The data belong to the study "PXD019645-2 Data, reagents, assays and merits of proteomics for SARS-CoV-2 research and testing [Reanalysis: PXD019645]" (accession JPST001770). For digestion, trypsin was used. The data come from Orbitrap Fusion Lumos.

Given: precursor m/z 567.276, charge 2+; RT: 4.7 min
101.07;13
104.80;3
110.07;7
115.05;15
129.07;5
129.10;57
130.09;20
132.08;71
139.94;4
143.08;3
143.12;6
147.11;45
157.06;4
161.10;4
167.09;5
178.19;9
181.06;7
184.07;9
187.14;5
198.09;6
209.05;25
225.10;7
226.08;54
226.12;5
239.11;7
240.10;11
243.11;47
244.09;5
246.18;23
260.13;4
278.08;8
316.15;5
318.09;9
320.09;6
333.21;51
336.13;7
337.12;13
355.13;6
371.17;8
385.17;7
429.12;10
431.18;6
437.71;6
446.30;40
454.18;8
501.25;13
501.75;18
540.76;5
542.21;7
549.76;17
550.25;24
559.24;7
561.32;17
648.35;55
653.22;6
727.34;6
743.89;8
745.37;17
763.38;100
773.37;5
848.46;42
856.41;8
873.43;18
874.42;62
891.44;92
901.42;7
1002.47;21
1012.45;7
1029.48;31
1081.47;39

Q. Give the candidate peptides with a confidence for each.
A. NQQDSDLSVK 99%

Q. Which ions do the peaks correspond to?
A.
Q immonium 101.07
y1-18 129.10
y1-17 130.09
y1 147.11
b2-18 225.10
b2-17 226.08
b2 243.11
internal QD 244.09
y2 246.18
internal DSD 318.09
y3 333.21
b3 371.17
internal DSDL 431.18
y8-17^2 437.71
y4 446.30
y9-18^2 501.25
y5 561.32
y6 648.35
y7-18 745.37
y7 763.38
y8-18 873.43
y8-17 874.42
y8 891.44
y9-17 1002.47

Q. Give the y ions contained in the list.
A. y1, y2, y3, y4, y5, y6, y7 and y8.

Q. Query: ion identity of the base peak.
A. m/z: 763.38 | Ion: y7 | Description: the last 7 residues (DSDLSVK), charge 1+

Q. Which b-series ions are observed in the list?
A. b2 and b3.